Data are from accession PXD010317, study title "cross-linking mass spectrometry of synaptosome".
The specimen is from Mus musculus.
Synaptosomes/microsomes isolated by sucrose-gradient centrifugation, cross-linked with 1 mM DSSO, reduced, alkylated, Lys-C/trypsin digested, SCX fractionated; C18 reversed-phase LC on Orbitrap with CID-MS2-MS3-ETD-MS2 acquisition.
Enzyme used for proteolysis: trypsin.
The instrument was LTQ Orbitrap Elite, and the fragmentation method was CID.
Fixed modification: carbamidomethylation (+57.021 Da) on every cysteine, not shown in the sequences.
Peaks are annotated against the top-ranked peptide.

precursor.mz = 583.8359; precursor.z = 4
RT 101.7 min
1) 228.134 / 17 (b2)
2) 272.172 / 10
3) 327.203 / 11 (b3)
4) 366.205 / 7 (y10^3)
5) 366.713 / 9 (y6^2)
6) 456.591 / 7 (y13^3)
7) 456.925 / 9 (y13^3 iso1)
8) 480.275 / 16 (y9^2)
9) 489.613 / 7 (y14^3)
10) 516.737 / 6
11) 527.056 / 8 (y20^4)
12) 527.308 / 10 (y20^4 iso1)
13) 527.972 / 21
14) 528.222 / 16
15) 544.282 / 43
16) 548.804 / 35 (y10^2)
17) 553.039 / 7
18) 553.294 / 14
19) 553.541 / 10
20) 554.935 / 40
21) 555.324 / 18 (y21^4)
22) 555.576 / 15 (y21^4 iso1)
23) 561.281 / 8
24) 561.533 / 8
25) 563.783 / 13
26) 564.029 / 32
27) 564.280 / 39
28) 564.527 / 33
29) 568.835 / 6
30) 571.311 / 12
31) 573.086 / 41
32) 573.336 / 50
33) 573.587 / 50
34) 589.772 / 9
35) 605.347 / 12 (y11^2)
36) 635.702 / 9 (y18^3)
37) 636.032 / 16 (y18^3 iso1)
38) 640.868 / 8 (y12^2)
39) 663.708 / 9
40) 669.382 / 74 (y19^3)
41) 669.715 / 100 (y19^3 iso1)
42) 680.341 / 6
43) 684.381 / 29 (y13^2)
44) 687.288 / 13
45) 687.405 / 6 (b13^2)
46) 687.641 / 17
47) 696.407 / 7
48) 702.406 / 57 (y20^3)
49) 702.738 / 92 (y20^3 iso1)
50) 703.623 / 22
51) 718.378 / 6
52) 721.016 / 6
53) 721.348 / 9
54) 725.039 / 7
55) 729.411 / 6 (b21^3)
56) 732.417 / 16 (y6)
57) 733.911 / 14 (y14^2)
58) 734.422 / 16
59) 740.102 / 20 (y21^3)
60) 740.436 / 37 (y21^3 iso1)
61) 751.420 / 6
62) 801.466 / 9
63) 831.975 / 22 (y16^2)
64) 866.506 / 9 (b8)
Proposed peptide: [Carbamyl]-ALVTNKPVVSALHGAVPGRFQK [moderate, 70%]
Neutral mass: 2331.314 Da